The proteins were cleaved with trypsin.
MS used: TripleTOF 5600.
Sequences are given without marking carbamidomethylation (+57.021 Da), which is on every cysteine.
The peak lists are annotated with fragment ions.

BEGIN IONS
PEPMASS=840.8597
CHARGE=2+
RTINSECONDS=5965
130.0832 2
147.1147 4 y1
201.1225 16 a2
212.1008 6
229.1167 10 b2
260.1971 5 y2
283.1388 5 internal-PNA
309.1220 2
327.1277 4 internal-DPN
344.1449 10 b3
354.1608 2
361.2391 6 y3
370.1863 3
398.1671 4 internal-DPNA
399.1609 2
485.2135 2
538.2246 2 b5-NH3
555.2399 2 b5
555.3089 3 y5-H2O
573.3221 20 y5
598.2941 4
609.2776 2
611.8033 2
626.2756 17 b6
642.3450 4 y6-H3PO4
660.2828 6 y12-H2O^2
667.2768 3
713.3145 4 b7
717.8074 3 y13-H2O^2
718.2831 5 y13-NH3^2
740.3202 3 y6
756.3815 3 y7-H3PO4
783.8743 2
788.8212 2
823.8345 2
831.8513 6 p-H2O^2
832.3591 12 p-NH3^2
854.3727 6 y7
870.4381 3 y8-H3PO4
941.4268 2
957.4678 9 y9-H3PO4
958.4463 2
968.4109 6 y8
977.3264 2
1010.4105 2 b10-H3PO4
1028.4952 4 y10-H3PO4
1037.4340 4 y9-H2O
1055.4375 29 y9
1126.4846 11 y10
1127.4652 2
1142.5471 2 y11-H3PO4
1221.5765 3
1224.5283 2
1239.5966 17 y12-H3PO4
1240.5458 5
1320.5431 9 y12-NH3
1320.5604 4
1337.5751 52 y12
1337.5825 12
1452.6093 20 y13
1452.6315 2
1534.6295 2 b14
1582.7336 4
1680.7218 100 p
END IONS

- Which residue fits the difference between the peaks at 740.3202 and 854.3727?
  The match is asparagine (N): gap 114.0525, residue mass 114.0429.

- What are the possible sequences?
  DIDPNASNNS[Phospho]PDTLK, 0.99

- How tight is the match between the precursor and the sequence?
  Referenced to the computed m/z of 840.8593, the error is +0.5 ppm.